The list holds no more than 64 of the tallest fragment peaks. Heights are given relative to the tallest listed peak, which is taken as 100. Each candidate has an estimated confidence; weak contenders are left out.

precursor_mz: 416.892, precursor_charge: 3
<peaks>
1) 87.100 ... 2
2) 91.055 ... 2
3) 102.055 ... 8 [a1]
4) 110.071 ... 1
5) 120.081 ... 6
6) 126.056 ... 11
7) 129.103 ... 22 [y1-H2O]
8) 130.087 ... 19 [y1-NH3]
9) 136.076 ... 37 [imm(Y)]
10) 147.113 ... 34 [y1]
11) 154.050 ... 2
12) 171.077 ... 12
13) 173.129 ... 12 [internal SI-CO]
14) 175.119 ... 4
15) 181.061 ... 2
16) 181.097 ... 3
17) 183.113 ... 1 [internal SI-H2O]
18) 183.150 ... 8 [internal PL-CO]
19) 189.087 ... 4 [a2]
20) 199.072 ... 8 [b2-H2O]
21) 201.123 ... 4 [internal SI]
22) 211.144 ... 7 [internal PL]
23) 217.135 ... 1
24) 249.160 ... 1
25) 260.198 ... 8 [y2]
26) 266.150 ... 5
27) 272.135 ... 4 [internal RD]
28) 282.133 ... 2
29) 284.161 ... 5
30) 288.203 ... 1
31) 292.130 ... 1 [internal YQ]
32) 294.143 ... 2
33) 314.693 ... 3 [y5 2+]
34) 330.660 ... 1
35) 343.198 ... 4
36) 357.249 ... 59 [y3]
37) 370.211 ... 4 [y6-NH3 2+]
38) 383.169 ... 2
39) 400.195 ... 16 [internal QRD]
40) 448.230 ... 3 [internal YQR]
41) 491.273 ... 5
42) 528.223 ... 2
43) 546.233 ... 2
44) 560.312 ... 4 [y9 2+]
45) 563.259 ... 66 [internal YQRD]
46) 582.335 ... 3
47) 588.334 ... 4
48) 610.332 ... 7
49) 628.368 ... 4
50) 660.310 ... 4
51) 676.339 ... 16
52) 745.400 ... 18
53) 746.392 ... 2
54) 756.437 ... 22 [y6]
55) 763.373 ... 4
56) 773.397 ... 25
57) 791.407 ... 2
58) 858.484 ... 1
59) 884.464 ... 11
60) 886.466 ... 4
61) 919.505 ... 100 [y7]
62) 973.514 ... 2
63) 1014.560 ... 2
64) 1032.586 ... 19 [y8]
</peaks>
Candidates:
- ESIYQRDPLK: 99%
PTMs: none
Elemental formula: C55H89N15O18
Theoretical neutral mass: 1247.6510 Da
Matched intensity: 72%
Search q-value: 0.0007
Taxon: Homo sapiens

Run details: The biological source of the sample is Homo sapiens. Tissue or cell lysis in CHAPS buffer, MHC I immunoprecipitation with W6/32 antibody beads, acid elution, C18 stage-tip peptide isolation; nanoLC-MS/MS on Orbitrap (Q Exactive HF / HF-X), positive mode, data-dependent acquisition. Conditions of this sample: extract: MHC class I immunoprecipitated peptides. These peptides were analyzed without prior protease digestion.